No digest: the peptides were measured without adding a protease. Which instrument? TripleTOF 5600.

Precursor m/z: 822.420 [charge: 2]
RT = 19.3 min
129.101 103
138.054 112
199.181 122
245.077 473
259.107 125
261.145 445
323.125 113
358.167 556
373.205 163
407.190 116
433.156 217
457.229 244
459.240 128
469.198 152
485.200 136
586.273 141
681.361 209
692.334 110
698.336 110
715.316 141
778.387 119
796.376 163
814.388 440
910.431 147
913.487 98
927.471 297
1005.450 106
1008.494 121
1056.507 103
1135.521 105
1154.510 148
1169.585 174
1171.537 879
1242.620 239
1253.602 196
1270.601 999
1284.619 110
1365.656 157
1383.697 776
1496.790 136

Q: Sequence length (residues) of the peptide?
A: Length: 14 residues.

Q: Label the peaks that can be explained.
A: 261.145 is y2 +IE, 245.077 is b2 +DE, 358.167 is b3 +I, 457.229 is b4 +V, 814.388 is b7 +NNE, 1056.507 is b9 +NK, 1171.537 is b10 +D, 586.273 is b10++, 1270.601 is b11 +V, 1383.697 is b12 +L, 692.334 is b12++, 1496.790 is b13 +I, 1169.585 is y10-H2O, 796.376 is b7-H2O, 910.431 is b8-H2O, 1154.510 is b10-NH3, 1253.602 is b11-NH3, 1365.656 is b12-H2O, 1242.620 is a11

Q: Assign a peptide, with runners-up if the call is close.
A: DEIVNNENKDVLIE
Confidence in the match: near certain

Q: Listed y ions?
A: y2.

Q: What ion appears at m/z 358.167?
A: m/z 358.167 is b3: the first 3 residues (DEI), charge 1+.